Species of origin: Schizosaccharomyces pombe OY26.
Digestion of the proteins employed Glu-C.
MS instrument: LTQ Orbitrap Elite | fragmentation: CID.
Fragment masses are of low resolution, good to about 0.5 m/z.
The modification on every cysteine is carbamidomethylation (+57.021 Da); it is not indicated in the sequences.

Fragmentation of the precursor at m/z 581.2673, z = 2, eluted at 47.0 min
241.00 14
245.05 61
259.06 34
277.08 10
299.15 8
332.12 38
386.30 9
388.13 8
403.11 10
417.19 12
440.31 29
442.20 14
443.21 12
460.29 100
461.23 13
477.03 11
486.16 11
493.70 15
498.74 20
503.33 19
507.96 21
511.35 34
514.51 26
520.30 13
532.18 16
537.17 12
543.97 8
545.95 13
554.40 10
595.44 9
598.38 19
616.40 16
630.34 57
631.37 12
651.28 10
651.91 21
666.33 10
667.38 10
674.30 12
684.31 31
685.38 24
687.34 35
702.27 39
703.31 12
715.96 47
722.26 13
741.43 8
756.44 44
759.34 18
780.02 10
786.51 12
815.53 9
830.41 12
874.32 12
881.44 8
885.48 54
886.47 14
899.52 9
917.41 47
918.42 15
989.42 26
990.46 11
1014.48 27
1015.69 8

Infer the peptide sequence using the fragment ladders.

The 2+ precursor at m/z 581.2673 corresponds to a neutral mass of 1160.520 Da.

y-ion series, C-terminus onward, starting at 19.018 (water plus a proton):
y2 245.05: +226.03 = a gap that may be E + P, or L/I + L/I (this step gives no order)
y3 332.12: +87.07 = S
y4 460.29: +128.17 = K/Q
y6 630.34: +170.05 = a gap that may be A + V, or G + L/I (this step gives no order)
y7 759.34: +129.00 = E
y8 874.32: +114.98 = D
y9 989.42: +115.10 = D
Delta (MH+ - last y): 172.11 = a gap that may be A + T, or D + G (this step gives no order)

Beginning at a proton (1.007), read the b ions from the N-terminus:
b(n) 403.11: +402.10 = a stretch of undetermined residues
b(n) 532.18: +129.07 = E
b(n) 702.27: +170.09 = a gap that may be A + V, or G + L/I (this step gives no order)
b(n) 830.41: +128.14 = K/Q
b(n) 917.41: +87.00 = S
b(n) 1014.48: +97.07 = P
Delta mass, final b ion to full peptide (MH+ minus water): 129.04 = E

So far the sequence reads <gap 172.11>DDE<gap 170.09>(K/Q)SPE, with masses in place of the unread parts.

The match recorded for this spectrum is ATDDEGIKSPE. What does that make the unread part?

172.11 Da is AT, whose residues add up to 172.085.
170.09 Da is GI, whose residues add up to 170.106.
Whole peptide: calculated 1160.520 Da, measured 1160.520.

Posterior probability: 99%
Peak identities: 245.05 is y2; 332.12 is y3; 403.11 is b4; 442.20 is y4-H2O; 460.29 is y4; 461.23 is y4 iso1; 532.18 is b5; 545.95 is y10 2+; 630.34 is y6; 631.37 is y6 iso1; 674.30 is a7; 684.31 is b7-H2O; 702.27 is b7; 703.31 is b7 iso1; 741.43 is y7-H2O; 759.34 is y7; 830.41 is b8; 874.32 is y8; 917.41 is b9; 918.42 is b9 iso1; 989.42 is y9; 990.46 is y9 iso1; 1014.48 is b10